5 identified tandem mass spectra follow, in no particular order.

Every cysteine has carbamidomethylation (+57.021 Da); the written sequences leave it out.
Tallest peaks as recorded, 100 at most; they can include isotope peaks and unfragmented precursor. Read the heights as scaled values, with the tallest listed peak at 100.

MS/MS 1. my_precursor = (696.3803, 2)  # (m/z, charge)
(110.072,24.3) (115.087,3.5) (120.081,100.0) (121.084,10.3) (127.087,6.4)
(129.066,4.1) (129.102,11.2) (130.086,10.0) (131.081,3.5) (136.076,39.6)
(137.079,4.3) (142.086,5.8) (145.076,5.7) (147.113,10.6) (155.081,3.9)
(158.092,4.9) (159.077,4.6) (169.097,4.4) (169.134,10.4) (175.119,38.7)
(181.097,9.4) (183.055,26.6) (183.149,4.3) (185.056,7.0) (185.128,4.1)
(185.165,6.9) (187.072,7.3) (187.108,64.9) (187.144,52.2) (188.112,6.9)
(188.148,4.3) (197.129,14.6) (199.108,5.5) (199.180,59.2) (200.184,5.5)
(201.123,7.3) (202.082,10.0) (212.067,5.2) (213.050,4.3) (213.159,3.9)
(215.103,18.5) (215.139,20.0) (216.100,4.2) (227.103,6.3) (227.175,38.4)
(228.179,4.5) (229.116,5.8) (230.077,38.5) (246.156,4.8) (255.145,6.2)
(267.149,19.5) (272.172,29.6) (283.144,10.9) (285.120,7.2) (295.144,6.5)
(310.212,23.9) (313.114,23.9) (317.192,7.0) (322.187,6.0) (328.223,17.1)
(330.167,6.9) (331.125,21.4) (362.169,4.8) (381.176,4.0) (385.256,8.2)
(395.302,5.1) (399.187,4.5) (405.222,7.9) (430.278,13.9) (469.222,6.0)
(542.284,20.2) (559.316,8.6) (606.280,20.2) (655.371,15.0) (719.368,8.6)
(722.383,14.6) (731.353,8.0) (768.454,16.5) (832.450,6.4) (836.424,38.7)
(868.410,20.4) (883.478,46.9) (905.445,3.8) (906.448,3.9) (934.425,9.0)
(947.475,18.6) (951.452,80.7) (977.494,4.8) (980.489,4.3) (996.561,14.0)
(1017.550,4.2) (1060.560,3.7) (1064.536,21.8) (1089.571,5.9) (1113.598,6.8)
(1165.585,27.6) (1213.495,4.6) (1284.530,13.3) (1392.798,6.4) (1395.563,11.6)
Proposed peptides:
  LLTLN(deam)NYELAAR - 99%
Molecular formula: C62H102N16O20
Mass error: +0.3 ppm
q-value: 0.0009
Order taken from the database: none
Fragment assignments: [(136.076, "imm(Y)"), (137.079, "imm(Y) 13C"), (158.092, "y1-NH3"), (175.119, "y1"), (199.180, "a2"), (200.184, "a2 13C"), (227.175, "b2"), (228.179, "b2 13C"), (246.156, "y2"), (310.212, "b3-H2O"), (317.192, "y3"), (328.223, "b3"), (330.167, "int(TLN(deam))"), (430.278, "y4"), (559.316, "y5"), (722.383, "y6"), (836.424, "y7"), (934.425, "y8-NH3"), (951.452, "y8"), (1064.536, "y9"), (1165.585, "y10")]

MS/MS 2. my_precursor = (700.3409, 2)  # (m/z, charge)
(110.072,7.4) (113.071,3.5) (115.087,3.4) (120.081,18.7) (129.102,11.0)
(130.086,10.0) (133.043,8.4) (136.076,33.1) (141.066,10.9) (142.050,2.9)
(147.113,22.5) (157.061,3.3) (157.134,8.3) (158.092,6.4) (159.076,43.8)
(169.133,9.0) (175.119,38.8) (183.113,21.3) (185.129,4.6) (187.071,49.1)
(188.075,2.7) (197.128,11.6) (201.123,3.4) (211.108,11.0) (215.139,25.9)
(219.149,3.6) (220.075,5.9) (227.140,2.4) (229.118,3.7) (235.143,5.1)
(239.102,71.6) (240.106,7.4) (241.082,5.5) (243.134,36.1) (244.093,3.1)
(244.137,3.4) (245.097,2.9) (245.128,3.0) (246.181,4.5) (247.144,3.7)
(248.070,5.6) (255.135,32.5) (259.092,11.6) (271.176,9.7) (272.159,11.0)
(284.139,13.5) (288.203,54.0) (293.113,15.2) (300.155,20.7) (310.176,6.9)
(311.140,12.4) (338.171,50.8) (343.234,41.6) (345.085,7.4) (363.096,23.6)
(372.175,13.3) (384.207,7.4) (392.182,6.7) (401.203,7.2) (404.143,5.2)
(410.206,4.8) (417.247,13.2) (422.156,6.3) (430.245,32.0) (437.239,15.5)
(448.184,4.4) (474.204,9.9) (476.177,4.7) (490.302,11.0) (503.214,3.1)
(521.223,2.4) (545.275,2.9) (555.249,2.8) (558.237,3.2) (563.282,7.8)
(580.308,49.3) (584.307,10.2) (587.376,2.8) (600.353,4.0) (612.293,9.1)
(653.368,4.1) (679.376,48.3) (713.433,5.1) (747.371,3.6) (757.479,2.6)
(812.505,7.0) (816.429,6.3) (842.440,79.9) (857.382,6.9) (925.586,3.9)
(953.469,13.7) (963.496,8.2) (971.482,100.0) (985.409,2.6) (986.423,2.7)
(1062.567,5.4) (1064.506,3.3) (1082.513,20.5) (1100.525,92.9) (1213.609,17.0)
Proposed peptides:
  N(deam)ALEEYVYELR - 98%
Molecular formula: C63H94N14O22
Mass error: +0.4 ppm
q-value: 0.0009
Order taken from the database: N1-A2
Fragment assignments: [(136.076, "imm(Y)"), (157.134, "int(AL-CO)"), (158.092, "y1-NH3"), (159.076, "a2"), (175.119, "y1"), (185.129, "int(AL)"), (187.071, "b2"), (188.075, "b2 13C"), (215.139, "int(LE-CO)"), (241.082, "int(EE-H2O)"), (243.134, "int(LE)"), (244.137, "int(LE) 13C"), (259.092, "int(EE)"), (271.176, "y2-NH3"), (272.159, "a3"), (288.203, "y2"), (293.113, "int(EY)"), (300.155, "b3"), (372.175, "int(LEE)"), (392.182, "int(EYV)"), (404.143, "int(EEY-H2O)"), (417.247, "y3"), (422.156, "int(EEY)"), (521.223, "int(EEYV)"), (558.237, "b5"), (563.282, "y4-NH3"), (580.308, "y4"), (679.376, "y5"), (842.440, "y6"), (953.469, "y7-H2O"), (971.482, "y7"), (1082.513, "y8-H2O"), (1100.525, "y8"), (1213.609, "y9")]

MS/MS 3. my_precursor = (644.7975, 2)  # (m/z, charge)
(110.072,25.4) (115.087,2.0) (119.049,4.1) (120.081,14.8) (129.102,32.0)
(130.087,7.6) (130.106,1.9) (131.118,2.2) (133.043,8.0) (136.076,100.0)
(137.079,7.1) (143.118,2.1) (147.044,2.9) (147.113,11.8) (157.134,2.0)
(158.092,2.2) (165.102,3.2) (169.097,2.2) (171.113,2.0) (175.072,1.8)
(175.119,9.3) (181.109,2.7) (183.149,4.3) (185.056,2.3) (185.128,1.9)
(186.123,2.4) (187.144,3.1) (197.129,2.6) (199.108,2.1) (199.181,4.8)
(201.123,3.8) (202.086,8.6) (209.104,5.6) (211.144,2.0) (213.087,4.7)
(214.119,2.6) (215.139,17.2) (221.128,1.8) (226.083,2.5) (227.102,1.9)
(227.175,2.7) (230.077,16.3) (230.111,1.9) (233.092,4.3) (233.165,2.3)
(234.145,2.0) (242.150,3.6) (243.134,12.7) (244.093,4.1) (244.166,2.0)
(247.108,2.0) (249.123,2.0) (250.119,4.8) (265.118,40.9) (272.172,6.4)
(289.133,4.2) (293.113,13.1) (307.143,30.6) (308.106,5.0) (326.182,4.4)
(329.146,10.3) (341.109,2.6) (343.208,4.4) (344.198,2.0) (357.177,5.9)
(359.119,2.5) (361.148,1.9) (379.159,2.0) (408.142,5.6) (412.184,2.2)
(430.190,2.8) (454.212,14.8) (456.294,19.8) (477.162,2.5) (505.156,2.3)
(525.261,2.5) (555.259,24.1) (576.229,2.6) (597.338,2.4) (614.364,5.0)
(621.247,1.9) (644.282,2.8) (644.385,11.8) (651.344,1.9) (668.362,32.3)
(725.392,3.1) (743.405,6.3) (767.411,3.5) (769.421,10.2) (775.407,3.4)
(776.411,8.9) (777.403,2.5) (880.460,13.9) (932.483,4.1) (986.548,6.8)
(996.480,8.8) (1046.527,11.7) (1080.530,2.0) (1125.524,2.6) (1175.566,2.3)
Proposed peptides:
  YEDNVITFCK - 99%
Molecular formula: C57H85N13O19S
Mass error: -0.1 ppm
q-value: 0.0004
Order taken from the database: none
Fragment assignments: [(120.081, "imm(F)"), (129.102, "y1-H2O"), (130.087, "y1-NH3"), (130.106, "y1-H2O 13C"), (133.043, "imm(C(cam))"), (136.076, "imm(Y)"), (137.079, "imm(Y) 13C"), (147.113, "y1"), (265.118, "a2"), (289.133, "y2-H2O"), (293.113, "b2"), (307.143, "y2"), (329.146, "int(DNV)"), (341.109, "int(EDN-H2O)"), (359.119, "int(EDN)"), (408.142, "b3"), (454.212, "y3"), (505.156, "b4-NH3"), (555.259, "y4"), (621.247, "b5"), (767.411, "y6"), (996.480, "y8"), (1125.524, "y9")]

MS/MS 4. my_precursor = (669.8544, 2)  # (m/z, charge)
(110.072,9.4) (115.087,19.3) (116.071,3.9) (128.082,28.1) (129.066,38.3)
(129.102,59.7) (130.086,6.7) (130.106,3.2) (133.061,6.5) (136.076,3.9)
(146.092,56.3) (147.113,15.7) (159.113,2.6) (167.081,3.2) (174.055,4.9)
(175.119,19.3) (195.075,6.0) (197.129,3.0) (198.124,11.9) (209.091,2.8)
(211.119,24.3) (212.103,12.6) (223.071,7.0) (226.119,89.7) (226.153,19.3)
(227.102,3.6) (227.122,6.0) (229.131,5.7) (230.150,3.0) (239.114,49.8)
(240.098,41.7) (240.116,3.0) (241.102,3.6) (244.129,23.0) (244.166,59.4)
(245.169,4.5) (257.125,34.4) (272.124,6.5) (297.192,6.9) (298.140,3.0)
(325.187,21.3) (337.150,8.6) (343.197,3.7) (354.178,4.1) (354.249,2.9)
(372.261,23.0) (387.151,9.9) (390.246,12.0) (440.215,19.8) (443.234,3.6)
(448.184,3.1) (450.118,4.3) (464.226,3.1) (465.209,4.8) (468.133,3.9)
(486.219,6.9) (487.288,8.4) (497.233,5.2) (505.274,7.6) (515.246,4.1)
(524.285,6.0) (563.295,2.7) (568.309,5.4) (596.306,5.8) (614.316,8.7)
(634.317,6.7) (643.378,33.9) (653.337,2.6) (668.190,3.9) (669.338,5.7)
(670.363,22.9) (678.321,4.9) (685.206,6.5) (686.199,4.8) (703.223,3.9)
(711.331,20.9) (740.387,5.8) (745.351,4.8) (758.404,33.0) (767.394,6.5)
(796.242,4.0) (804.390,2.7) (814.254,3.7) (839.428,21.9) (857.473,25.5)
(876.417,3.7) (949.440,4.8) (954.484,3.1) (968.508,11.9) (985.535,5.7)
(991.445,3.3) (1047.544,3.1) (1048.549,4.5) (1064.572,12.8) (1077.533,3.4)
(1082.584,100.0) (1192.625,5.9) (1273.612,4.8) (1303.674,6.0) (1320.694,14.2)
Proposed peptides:
  QQPQVN(deam)GVDKPK - 99%
Molecular formula: C57H95N17O20
Mass error: +0.2 ppm
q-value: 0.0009
Order taken from the database: G7-V8
Fragment assignments: [(129.102, "y1-H2O"), (130.086, "y1-NH3"), (130.106, "y1-H2O 13C"), (147.113, "y1"), (198.124, "int(QP-CO)"), (226.119, "int(QP)"), (226.153, "y2-H2O"), (227.122, "int(QP) 13C"), (229.131, "a2"), (239.114, "b2-H2O"), (240.098, "b2-NH3"), (240.116, "b2-H2O 13C"), (241.102, "b2-NH3 13C"), (244.129, "int(DK)"), (244.166, "y2"), (245.169, "y2 13C"), (257.125, "b2"), (272.124, "int(VN(deam)G)"), (325.187, "int(PQV)"), (337.150, "b3-NH3"), (343.197, "int(VDK)"), (354.178, "b3"), (354.249, "y3-H2O"), (372.261, "y3"), (387.151, "int(N(deam)GVD)"), (440.215, "int(PQVN(deam))"), (464.226, "b4-H2O"), (465.209, "b4-NH3"), (487.288, "y4"), (497.233, "int(PQVN(deam)G)"), (563.295, "b5-H2O"), (596.306, "int(PQVN(deam)GV)"), (643.378, "y6"), (678.321, "b6-H2O"), (758.404, "y7"), (857.473, "y8"), (949.440, "b9-H2O"), (968.508, "y9-NH3"), (985.535, "y9"), (1064.572, "y10-H2O"), (1077.533, "b10-H2O"), (1082.584, "y10"), (1192.625, "y11-H2O")]

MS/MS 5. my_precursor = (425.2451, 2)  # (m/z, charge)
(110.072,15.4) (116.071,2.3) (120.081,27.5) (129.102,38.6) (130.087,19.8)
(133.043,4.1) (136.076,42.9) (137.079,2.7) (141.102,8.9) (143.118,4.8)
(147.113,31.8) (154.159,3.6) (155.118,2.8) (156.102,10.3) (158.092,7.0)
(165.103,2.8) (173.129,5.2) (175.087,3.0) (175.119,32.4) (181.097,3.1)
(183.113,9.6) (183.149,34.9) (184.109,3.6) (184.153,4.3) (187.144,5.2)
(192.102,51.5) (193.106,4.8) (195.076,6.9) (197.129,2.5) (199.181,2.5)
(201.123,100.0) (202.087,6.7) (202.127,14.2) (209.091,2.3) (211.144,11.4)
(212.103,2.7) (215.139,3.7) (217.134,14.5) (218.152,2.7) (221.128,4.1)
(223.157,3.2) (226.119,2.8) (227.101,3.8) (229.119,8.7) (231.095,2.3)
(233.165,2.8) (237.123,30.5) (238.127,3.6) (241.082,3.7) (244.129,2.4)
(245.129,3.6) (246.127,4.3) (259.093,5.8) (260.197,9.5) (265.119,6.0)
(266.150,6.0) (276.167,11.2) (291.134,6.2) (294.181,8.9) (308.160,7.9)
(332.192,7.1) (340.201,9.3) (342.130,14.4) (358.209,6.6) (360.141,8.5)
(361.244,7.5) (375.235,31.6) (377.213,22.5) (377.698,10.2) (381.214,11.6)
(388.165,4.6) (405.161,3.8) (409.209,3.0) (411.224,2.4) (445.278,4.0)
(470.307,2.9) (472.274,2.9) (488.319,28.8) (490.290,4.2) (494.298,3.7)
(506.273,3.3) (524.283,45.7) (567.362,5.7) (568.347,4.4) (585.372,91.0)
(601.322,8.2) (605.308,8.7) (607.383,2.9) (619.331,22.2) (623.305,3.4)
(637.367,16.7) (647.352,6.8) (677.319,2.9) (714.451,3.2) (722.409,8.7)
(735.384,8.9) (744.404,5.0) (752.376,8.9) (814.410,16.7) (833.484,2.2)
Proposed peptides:
  YTPLTVR - 90%
Molecular formula: C39H64N10O11
Mass error: +0.1 ppm
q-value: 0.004
Order taken from the database: Y1-T2, T5-V6
Fragment assignments: [(136.076, "imm(Y)"), (137.079, "imm(Y) 13C"), (158.092, "y1-NH3"), (175.119, "y1"), (237.123, "a2"), (238.127, "a2 13C"), (265.119, "b2"), (358.209, "y3-NH3"), (375.235, "y3"), (470.307, "y4-H2O"), (488.319, "y4"), (567.362, "y5-H2O"), (568.347, "y5-NH3"), (585.372, "y5")]

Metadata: Organisms in this study: Spodoptera frugiperda and Trichoplusia ni. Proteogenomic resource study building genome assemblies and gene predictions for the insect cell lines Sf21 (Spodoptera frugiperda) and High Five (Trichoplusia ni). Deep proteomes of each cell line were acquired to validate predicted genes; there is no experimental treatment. Enzymatic digestion was performed using trypsin. Processing: isotope clusters collapsed and converted to charge 1; other peaks left as measured.